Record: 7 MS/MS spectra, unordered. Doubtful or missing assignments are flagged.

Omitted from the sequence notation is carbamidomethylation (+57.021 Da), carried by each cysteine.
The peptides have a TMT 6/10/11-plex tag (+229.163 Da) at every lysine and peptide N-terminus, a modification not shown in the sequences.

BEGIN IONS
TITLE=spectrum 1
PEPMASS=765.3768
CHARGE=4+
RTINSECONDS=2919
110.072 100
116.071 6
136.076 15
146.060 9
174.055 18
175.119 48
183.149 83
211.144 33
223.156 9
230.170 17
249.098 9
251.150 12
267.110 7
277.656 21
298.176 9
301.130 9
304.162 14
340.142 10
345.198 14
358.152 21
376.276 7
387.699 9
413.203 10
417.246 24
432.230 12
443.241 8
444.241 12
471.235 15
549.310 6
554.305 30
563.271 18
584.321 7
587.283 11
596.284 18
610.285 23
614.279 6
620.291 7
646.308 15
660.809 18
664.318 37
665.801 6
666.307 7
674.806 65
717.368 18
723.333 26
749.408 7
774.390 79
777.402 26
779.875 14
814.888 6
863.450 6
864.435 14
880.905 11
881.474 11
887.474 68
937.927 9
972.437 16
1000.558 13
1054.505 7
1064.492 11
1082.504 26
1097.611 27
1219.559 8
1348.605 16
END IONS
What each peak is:
175.119	y1 +R
304.162	y2 +E
417.246	y3 +I
554.305	y4 +H
277.656	y4++
717.368	y5 +Y
774.390	y6 +G
387.699	y6++
887.474	y7 +L
444.241	y7++
1000.558	y8 +I
1097.611	y9 +P
549.310	y9++
345.198	b1 +D
432.230	b2 +S
563.271	b3 +M
664.318	b4 +T
777.402	b5 +I
864.435	b6 +S
1082.504	b7 +W(diox)
1219.559	b8 +H
610.285	b8++
1348.605	b9 +E
674.806	b9++
723.333	b10++ +P
779.875	b11++ +L
880.905	b13++ +SD
937.927	b15++ +GG
646.308	b4-H2O
1064.492	b7-H2O
665.801	b9-H2O++
972.437	b16-H2O++
749.408	a5
1054.505	a7
183.149	internal PL-CO
211.144	internal PL
223.156	internal HI-CO
249.098	internal HE-H2O
251.150	internal HI
267.110	internal HE
298.176	internal PLS
301.130	internal YH
358.152	internal GYH
413.203	internal PLSD
471.235	internal LGYH
110.072	imm. H
136.076	imm. Y
230.170	whole tag
666.307	b9-H2O++ isotope
What it could be:
1. DSMTISW(diox)HEPLSDGGSPILGYHIER (fairly confident, 90%)

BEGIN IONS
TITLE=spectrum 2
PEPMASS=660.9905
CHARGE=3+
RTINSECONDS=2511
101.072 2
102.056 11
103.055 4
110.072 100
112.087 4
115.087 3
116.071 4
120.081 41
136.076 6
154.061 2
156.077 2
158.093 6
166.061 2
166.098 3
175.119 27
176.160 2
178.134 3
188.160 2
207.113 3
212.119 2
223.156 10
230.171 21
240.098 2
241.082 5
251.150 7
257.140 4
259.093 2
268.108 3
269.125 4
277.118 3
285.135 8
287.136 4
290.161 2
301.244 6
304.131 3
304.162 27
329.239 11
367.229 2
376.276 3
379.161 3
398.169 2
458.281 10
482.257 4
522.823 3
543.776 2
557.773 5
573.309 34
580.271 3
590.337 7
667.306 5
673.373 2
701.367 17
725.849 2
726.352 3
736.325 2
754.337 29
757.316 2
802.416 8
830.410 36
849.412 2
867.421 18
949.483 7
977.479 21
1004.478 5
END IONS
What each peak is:
175.119	y1 +R
304.162	y2 +E
580.271	y4 +FE
667.306	y5 +S
754.337	y6 +S
867.421	y7 +I
1004.478	y8 +H
329.239	b1 +V
458.281	b2 +E
573.309	b3 +D
701.367	b4 +Q
830.410	b5 +E
977.479	b6 +F
557.773	b7++ +H
158.093	y1-NH3
287.136	y2-NH3
736.325	y6-H2O
849.412	y7-H2O
301.244	a1
673.373	a4
802.416	a5
949.483	a6
223.156	internal HI-CO
241.082	internal EE-H2O
251.150	internal HI
257.140	internal FH-CO
259.093	internal EE
277.118	internal EF
285.135	internal FH
101.072	imm. Q
102.056	imm. E
110.072	imm. H
112.087	imm. R-NH3
120.081	imm. F
230.171	whole tag
What it could be:
1. VEDQEFHISSFEER (confident, 99%)

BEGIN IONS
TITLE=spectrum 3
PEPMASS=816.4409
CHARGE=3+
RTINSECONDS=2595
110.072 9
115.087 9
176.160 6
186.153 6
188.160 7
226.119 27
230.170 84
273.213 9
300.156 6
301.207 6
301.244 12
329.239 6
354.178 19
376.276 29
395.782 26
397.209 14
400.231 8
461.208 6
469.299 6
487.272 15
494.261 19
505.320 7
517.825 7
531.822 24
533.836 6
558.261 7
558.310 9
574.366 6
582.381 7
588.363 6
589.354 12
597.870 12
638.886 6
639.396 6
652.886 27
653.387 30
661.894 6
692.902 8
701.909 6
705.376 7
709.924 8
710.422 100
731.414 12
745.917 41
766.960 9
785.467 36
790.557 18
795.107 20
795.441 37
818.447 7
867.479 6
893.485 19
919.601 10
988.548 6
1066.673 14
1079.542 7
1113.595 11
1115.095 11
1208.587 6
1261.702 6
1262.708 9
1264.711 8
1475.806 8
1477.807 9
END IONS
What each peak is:
461.208	y4
558.261	y5 +P
301.207	b1 +A
487.272	b3 +GE
558.310	b4 +A
705.376	b5 +F
531.822	b6++ +K
588.363	b7++ +L
652.886	b8++ +E
745.917	b10++ +AD
867.479	b13++ +VSG
300.156	y3-CH4SO
397.209	y4-CH4SO
494.261	y5-CH4SO
893.485	y9-CH4SO
1208.587	y12-CH4SO
273.213	a1
795.107	precursor-CH4SO+++
400.231	internal VSGR
230.170	whole tag
653.387	b8++ isotope
795.441	precursor-CH4SO+++ isotope
What it could be:
1. AGEAFKLEADVSGRPPPTM(ox) (tentative, 60%)
2. AGEAFKLEADVSGRPPP(ox)TM (doubtful, 15%)
3. AGEAFKLEADVSGRPP(ox)PTM (doubtful, 15%)
Same sequence; the site is what is uncertain.

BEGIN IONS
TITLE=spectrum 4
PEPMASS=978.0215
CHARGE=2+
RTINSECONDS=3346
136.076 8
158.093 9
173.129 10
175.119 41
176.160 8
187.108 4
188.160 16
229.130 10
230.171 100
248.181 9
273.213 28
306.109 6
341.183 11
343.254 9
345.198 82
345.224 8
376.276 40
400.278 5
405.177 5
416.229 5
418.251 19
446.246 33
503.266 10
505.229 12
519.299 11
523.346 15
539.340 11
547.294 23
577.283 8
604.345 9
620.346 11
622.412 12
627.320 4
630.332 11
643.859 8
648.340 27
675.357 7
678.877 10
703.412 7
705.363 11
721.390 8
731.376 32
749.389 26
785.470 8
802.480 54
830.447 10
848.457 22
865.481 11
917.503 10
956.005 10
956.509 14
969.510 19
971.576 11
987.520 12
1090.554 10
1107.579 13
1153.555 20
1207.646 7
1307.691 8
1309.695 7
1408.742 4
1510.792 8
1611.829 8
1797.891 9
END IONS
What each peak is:
175.119	y1 +R
345.224	y3 +VA
604.345	y6 +SAT
703.412	y7 +V
802.480	y8 +V
917.503	y9 +D
1107.579	y10 +W(kyn)
1307.691	y12 +TV
1408.742	y13 +T
345.198	b1 +D
446.246	b2 +T
547.294	b3 +T
648.340	b4 +T
749.389	b5 +T
848.457	b6 +V
1153.555	b8 +W(kyn)D
158.093	y1-NH3
229.130	y2-NH3
1090.554	y10-NH3
630.332	b4-H2O
731.376	b5-H2O
830.447	b6-H2O
418.251	a2
519.299	a3
620.346	a4
721.390	a5
969.510	precursor-NH3++
187.108	internal VS
306.109	internal W(kyn)D
405.177	internal VW(kyn)D
230.171	whole tag
What it could be:
1. DTTTTVW(kyn)DVVSATVAR (fairly confident, 90%)

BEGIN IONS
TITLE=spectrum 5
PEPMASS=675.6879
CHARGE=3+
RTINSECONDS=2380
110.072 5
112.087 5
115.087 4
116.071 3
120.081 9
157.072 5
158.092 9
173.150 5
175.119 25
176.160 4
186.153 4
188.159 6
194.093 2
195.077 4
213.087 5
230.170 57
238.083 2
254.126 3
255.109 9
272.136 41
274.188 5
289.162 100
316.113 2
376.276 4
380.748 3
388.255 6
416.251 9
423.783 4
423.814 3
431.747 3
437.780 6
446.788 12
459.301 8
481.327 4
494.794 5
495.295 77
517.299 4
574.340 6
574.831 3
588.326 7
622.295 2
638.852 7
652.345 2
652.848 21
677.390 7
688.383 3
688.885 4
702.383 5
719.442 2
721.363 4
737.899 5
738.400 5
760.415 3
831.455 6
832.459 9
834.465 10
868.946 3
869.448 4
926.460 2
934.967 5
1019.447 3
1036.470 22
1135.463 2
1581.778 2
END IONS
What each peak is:
175.119	y1 +R
289.162	y2 +N
622.295	y5 +AFD
721.363	y6 +V
1036.470	y9 +GEE
416.251	b1 +W
517.299	b2 +T
437.780	b3++ +K
495.295	b4++ +N(deam)
588.326	b6++ +GE
652.848	b7++ +E
702.383	b8++ +V
737.899	b9++ +A
868.946	b11++ +FD
158.092	y1-NH3
272.136	y2-NH3
1019.447	y9-NH3
388.255	a1
316.113	internal GEE
574.340	internal TKN(deam)
112.087	imm. R-NH3
120.081	imm. F
230.170	whole tag
738.400	b9++ isotope
869.448	b11++ isotope
What it could be:
1. WTKN(deam)GEEVAFDNR (confident, 99%)

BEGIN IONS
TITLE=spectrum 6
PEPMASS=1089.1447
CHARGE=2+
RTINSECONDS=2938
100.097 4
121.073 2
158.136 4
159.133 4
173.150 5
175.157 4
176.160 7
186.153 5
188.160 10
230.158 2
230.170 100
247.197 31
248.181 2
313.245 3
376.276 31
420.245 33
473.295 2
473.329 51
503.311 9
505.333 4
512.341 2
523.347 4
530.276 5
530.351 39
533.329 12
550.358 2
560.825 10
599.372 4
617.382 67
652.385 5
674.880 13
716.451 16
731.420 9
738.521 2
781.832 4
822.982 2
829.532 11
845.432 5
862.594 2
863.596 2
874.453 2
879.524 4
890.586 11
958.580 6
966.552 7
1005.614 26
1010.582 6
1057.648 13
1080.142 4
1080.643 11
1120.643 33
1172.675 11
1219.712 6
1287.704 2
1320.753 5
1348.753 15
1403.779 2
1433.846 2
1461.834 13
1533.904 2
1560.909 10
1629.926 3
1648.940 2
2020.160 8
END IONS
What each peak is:
376.276	y1 +K
473.329	y2 +P
530.351	y3 +G
617.382	y4 +S
716.451	y5 +V
829.532	y6 +L
958.580	y7 +E
1057.648	y8 +V
1172.675	y9 +D
1287.704	y10 +D
822.982	y11++ +K
879.524	y12++ +L
420.245	b1 +W(kyn)
533.329	b2 +L
890.586	b3 +K
1005.614	b4 +D
1120.643	b5 +D
1219.712	b6 +V
1348.753	b7 +E
674.880	b7++
1461.834	b8 +L
731.420	b8++
1560.909	b9 +V
512.341	y3-H2O
599.372	y4-H2O
1629.926	b10-H2O
505.333	a2
862.594	a3
1320.753	a7
1433.846	a8
1080.142	precursor-H2O++
473.295	internal KD
230.170	whole tag
863.596	a3 isotope
What it could be:
1. W(kyn)LKDDVELVSGPK (fairly confident, 90%)

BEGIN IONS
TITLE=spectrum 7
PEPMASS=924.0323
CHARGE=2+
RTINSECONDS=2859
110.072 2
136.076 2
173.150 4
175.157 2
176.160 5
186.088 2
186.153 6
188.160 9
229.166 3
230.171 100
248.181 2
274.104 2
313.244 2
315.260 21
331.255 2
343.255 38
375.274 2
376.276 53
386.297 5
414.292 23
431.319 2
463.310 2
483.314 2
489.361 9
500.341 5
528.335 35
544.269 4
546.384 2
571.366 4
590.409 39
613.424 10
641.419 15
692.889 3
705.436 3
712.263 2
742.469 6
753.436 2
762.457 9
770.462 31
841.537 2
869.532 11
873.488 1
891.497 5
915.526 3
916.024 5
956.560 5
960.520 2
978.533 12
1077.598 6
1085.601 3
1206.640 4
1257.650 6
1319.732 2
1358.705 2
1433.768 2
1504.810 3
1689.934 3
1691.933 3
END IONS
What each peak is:
376.276	y1 +K
489.361	y2 +I
590.409	y3 +T
705.436	y4 +D
762.457	y5 +G
891.497	y6 +E
978.533	y7 +S
1077.598	y8 +V
1206.640	y9 +E
1319.732	y10 +L
1433.768	y11 +N
1504.810	y12 +A
343.255	b1 +L
414.292	b2 +A
528.335	b3 +N
641.419	b4 +L
770.462	b5 +E
869.532	b6 +V
956.560	b7 +S
1085.601	b8 +E
1257.650	b10 +GD
1358.705	b11 +T
873.488	y6-H2O
960.520	y7-H2O
753.436	b5-NH3
315.260	a1
386.297	a2
500.341	a3
613.424	a4
742.469	a5
841.537	a6
915.526	precursor-NH3++
186.088	internal AN
274.104	internal SEG
230.171	whole tag
916.024	precursor-NH3++ isotope
What it could be:
1. LANLEVSEGDTIK (confident, 99%)

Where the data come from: organism=Mus musculus. Protein digestion was performed with trypsin. These are HCD spectra acquired on Q Exactive.